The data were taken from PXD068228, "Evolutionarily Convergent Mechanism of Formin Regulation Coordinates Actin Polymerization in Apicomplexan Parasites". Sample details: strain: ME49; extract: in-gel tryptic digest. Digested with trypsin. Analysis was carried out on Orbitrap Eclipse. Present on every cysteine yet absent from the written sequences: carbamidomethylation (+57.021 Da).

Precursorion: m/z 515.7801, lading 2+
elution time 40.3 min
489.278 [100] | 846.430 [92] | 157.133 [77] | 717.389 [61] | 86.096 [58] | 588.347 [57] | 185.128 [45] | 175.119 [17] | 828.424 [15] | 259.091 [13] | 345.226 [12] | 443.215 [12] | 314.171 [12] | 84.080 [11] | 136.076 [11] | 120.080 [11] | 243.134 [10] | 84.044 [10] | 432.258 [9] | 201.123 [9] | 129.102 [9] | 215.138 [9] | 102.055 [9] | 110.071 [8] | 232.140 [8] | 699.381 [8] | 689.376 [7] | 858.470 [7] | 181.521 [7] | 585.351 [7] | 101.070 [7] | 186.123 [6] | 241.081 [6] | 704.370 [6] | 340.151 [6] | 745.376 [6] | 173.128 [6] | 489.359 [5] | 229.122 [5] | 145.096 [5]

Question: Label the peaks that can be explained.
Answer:
* 175.119 = y1 +R
* 232.140 = y2 +G
* 345.226 = y3 +L
* 432.258 = y4 +S
* 489.278 = y5 +G
* 588.347 = y6 +V
* 717.389 = y7 +E
* 846.430 = y8 +E
* 185.128 = b2 +AL
* 314.171 = b3 +E
* 443.215 = b4 +E
* 699.381 = y7-H2O
* 828.424 = y8-H2O
* 157.133 = a2
* 173.128 = int. SL-CO
* 201.123 = int. SL
* 215.138 = int. LE-CO
* 241.081 = int. EE-H2O
* 243.134 = int. LE
* 259.091 = int. EE
* 84.044 = imm. E-H2O
* 86.096 = imm. L/I
* 102.055 = imm. E

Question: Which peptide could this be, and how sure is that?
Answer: {"ALEEVGSLGR": "secure, 99%"}

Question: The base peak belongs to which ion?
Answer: The signal at m/z 489.278 is annotated y5: the last 5 residues (GSLGR), charge 1+.

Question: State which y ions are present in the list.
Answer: y1, y2, y3, y4, y5, y6, y7 and y8.